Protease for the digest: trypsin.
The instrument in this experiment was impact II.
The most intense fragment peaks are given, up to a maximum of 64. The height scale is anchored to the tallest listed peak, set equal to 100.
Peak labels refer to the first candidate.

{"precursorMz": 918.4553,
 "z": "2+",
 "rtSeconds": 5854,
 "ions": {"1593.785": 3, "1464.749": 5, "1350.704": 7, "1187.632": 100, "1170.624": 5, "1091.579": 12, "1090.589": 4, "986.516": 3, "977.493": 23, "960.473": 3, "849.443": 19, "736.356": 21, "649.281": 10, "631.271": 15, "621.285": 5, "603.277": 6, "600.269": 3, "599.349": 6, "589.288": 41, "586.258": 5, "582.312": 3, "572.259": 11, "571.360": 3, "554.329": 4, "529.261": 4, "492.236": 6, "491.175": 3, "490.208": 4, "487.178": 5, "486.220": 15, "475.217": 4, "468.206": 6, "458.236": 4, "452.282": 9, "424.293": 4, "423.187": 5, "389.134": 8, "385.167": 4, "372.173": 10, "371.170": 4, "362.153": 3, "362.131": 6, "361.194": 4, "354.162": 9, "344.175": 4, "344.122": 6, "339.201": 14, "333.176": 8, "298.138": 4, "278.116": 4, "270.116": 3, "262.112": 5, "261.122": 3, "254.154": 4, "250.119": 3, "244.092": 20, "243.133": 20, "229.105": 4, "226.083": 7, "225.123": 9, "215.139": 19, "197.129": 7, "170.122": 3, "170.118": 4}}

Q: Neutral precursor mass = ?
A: 1834.896 Da, which is the difference m/z − 1.00728 multiplied by 2.

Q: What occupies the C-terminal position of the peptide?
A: Arginine (R)

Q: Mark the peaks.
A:
  361.194 y2+
  492.236 y3+
  589.288 y4+
  736.356 y5+
  849.443 y6+
  977.493 y7+
  1090.589 y8+
  1187.632 y9+
  1350.704 y10+
  1464.749 y11+
  1593.785 y12+
  243.133 b2+
  372.173 b3+
  486.220 b4+
  649.281 b5+
  475.217 y3-NH3+
  572.259 y4-NH3+
  960.473 y7-NH3+
  1170.624 y9-NH3+
  225.123 b2-H2O+
  354.162 b3-H2O+
  468.206 b4-H2O+
  631.271 b5-H2O+
  215.139 a2+
  344.175 a3+
  621.285 a5+
  226.083 internal EN-H2O
  244.092 internal EN
  261.122 internal YP
  339.201 internal PLQ
  452.282 internal PLQL
  599.349 internal PLQLF

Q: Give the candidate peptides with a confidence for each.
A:
  EIENYPLQLFPMWR - very high

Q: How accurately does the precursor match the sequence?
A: The error is -6.3 ppm relative to the theoretical m/z of 918.4611.

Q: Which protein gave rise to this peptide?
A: Metalloreductase STEAP4 (Steap4, Q4V8K1), residues 188 to 201.